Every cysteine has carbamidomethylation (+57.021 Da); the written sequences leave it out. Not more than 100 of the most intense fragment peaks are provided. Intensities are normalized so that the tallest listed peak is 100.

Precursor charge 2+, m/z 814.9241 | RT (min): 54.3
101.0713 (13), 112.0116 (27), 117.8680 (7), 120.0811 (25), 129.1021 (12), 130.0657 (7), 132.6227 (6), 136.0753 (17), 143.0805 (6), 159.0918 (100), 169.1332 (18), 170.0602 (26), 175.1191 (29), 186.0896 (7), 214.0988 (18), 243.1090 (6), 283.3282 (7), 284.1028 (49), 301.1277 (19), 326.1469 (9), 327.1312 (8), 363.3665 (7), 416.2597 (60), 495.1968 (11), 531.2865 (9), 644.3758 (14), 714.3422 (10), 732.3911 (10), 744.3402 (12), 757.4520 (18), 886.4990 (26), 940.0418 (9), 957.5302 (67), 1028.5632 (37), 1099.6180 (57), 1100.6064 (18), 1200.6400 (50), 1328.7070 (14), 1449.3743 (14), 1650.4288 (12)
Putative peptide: WNQTAAAEILDIQR
How sure: 99%
Runners-up: none in contention
Mods: none; Molecular formula: C71H113N21O23; Precursor mass error: +1.1 ppm; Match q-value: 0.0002; Protein: Sigma-54 dependent transcriptional regulator (TPE_1923, S5ZP51); Residues: 477-490; Residues whose order the peaks leave open: W1-N2, I12-Q13
Annotation:
- 159.0918: imm W
- 957.5302: y8
- 416.2597: y3
- 1099.6180: y10
- 1200.6400: y11
- 284.1028: b2-NH3
- 1028.5632: y9
- 175.1191: y1
- 886.4990: y7
- 301.1277: b2
- 757.4520: y6
- 644.3758: y5
- 1328.7070: y12
- 101.0713: imm Q
- 531.2865: y4
- 243.1090: internal-NQ
- 143.0805: internal-AA

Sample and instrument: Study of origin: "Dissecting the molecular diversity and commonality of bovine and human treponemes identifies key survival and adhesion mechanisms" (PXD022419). Sample conditions: organism: Treponema pedis; material: cell pellet. Digestion protease: trypsin. The data come from Q Exactive.